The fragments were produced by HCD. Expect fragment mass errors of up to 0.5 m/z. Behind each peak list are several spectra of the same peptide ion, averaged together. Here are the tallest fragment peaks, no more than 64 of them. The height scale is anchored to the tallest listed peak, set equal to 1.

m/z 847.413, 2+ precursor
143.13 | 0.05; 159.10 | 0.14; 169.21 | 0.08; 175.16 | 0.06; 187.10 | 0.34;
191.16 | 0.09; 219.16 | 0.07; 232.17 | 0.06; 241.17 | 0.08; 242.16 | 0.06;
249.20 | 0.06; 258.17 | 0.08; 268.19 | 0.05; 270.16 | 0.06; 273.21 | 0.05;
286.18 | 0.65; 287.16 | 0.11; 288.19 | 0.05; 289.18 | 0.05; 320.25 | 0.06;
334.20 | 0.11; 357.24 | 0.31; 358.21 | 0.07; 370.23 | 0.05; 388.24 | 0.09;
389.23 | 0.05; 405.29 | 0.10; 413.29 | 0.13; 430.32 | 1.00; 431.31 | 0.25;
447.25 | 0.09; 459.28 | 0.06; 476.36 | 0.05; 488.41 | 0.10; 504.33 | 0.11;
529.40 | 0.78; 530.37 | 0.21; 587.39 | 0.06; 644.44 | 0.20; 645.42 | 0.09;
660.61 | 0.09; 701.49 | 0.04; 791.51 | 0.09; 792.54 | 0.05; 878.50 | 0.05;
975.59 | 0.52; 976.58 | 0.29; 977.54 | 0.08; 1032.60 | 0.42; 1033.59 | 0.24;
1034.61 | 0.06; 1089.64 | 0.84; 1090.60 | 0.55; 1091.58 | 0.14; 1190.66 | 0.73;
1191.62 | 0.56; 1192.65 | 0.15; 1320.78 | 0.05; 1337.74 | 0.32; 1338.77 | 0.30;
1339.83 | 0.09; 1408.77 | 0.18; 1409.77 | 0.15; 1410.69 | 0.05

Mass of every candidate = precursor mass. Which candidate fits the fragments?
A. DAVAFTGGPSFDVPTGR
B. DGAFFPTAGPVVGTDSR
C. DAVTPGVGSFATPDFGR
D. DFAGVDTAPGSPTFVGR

Result: A, DAVAFTGGPSFDVPTGR. Totals of matched b and y ions: 18 for A, 2 for B, 5 for C and 5 for D.

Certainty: near certain, 99%
Peak assignments: y1 = 175.16 | y2 = 232.17 | y4 = 430.32 | y5 = 529.40 | y7 = 791.51 | y8 = 878.50 | y9 = 975.59 | y9²⁺ = 488.41 | y10 = 1032.60 | y11 = 1089.64 | y12 = 1190.66 | y13 = 1337.74 | y14 = 1408.77 | b2 = 187.10 | b3 = 286.18 | b4 = 357.24 | b5 = 504.33 | y4-NH3 = 413.29 | y13-NH3 = 1320.78 | y13-H2O²⁺ = 660.61 | b2-H2O = 169.21 | b3-H2O = 268.19 | b6-H2O = 587.39 | b8-H2O = 701.49 | a2 = 159.10 | a3 = 258.17 | a5 = 476.36 | y6 or b7-H2O = 644.44 | b4+i = 358.21 | y4+i = 431.31 | y5+i = 530.37 | y7+i = 792.54 | y9+i = 976.58 | y10+i = 1033.59 | y11+i = 1090.60 | y12+i = 1191.62 | y13+i = 1338.77 | y14+i = 1409.77